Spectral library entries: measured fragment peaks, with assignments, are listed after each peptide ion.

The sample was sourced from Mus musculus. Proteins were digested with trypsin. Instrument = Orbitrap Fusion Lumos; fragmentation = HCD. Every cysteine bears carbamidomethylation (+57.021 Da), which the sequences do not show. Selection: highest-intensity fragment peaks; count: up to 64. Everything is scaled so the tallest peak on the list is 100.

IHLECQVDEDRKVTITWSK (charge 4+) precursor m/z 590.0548
mz 739.383, ab 100, ion y12++
mz 697.315, ab 60
mz 1067.532, ab 44
mz 810.393, ab 44
mz 788.918, ab 41, ion y13++
mz 980.505, ab 40
mz 251.149, ab 34, ion b2
mz 781.365, ab 30, ion b6
mz 493.273, ab 18, ion b4
mz 681.873, ab 17, ion y11++
mz 521.270, ab 17, ion y4
mz 653.304, ab 17, ion b5
mz 670.332, ab 16
mz 343.234, ab 14
mz 932.962, ab 14, ion y15++
mz 258.144, ab 13
mz 371.229, ab 13
mz 735.401, ab 13, ion y6
mz 215.138, ab 12, ion int(TI)
mz 844.432, ab 11, ion y14-NH3++
mz 364.234, ab 11, ion b3
mz 234.120, ab 10
mz 166.061, ab 10
mz 562.288, ab 9
mz 617.349, ab 9, ion y10++
mz 561.786, ab 9
mz 234.146, ab 9, ion y2
mz 730.380, ab 9, ion y12-H2O++
mz 232.140, ab 9
mz 201.123, ab 9, ion int(VT)
mz 703.021, ab 8, ion y17+++
mz 852.948, ab 8, ion y14++
mz 534.253, ab 8
mz 240.133, ab 8
mz 420.222, ab 8, ion y3
mz 634.354, ab 7, ion y5
mz 335.669, ab 7
mz 562.031, ab 7
mz 739.488, ab 7
mz 580.286, ab 7
mz 173.128, ab 7, ion int(VT-CO)
mz 617.841, ab 7
mz 586.299, ab 7
mz 997.483, ab 7, ion y16++
mz 923.479, ab 7
mz 327.157, ab 7, ion b5++
mz 789.059, ab 6
mz 223.154, ab 6, ion a2
mz 243.133, ab 6, ion int(LE)
mz 559.837, ab 6, ion y9++
mz 651.322, ab 5
mz 579.291, ab 5
mz 668.282, ab 5
mz 557.775, ab 5
mz 718.352, ab 5
mz 717.357, ab 5
mz 672.864, ab 5, ion y11-H2O++
mz 313.159, ab 5
mz 748.708, ab 5, ion y18+++
mz 586.049, ab 5
mz 622.313, ab 5, ion y15+++
mz 557.527, ab 5
mz 936.490, ab 4
mz 960.481, ab 4, ion b16-H2O++
Chance of being right: 0.99